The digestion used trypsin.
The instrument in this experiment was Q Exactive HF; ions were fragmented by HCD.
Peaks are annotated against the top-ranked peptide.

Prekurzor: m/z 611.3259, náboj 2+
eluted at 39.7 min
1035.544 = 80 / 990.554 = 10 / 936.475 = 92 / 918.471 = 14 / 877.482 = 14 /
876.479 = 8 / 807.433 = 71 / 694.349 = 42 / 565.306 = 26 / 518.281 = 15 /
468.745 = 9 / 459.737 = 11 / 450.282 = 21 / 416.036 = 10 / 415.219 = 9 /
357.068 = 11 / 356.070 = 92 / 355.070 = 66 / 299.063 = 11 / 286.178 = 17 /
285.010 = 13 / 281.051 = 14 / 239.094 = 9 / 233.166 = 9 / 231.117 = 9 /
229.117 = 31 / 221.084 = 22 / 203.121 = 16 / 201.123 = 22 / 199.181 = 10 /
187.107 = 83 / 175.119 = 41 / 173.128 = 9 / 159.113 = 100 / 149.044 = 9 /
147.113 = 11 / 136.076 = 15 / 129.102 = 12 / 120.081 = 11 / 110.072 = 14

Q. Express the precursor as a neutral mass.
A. Taking the proton mass 1.00728 off the m/z and then multiplying by 2 gives 1220.637 Da.

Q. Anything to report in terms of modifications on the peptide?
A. No, none.

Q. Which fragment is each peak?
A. 120.08 -> imm. F, 159.11 -> a2, 175.12 -> y1, 187.11 -> b2, 201.12 -> internal-VE-CO, 229.12 -> internal-VE, 286.18 -> b3, 415.22 -> b4, 450.28 -> y3, 459.74 -> y7-H2O^2+, 468.75 -> y7^2+, 518.28 -> y8^2+, 565.31 -> y4, 694.35 -> y5, 807.43 -> y6, 918.47 -> y7-H2O, 936.48 -> y7, 1035.54 -> y8

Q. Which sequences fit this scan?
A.
1. SVVELEDFKR (0.99)

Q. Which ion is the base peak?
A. The identity of the m/z 159.113 peak is a2: the first 2 residues (SV), charge 1+, minus CO.